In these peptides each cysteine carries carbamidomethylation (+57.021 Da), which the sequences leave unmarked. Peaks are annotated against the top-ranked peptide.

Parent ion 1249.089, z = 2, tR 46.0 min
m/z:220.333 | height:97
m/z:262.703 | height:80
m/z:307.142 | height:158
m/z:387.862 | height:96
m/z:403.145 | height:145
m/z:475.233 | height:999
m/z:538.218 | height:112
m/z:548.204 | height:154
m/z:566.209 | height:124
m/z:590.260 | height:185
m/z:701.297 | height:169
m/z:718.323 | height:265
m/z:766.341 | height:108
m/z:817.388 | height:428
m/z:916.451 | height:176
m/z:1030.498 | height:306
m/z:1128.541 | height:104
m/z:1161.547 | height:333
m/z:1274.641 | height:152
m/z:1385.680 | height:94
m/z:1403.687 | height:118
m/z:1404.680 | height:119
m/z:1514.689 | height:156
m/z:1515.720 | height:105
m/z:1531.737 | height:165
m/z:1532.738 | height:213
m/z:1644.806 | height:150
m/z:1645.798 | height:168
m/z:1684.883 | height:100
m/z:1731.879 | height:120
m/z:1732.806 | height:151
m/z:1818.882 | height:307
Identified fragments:
  307.14 y2 +CK
  475.23 y4 +PA
  590.26 y5 +D
  718.32 y6 +Q
  817.39 y7 +V
  916.45 y8 +V
  1030.50 y9 +N
  1161.55 y10 +M
  1274.64 y11 +I
  1403.69 y12 +E
  1531.74 y13 +Q
  1644.81 y14 +I
  1818.88 y16 +SS
  403.15 b4
  566.21 b5 +Y
  766.34 b7 +LS
  701.30 y6-NH3
  1385.68 y12-H2O
  1514.69 y13-NH3
  548.20 b5-H2O
  538.22 a5
  1404.68 y12 iso1
  1532.74 y13 iso1
  1645.80 y14 iso1
Assignment: SAEDYLSSIQEIMNVVQDPACK
Assignment confidence: 99%
Chemical formula: C105H169N27O39S2; Explained intensity: 86%; Cleavages seen: 16 of 21; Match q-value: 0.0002; Measured neutral mass: 2496.163 Da; Residues whose order the peaks leave open: S1-D4, P19-A20, C21-K22

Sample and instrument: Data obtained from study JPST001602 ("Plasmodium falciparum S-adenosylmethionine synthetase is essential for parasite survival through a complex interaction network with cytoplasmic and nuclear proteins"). Sample conditions: organism: Plasmodium falciparum; strain: NF54; extract: streptavidin pull-down of biotinylated proteins; method: nanoLC-MS/MS Orbitrap Exploris 480 DDA positive mode. The proteins had been digested by trypsin. These are HCD spectra.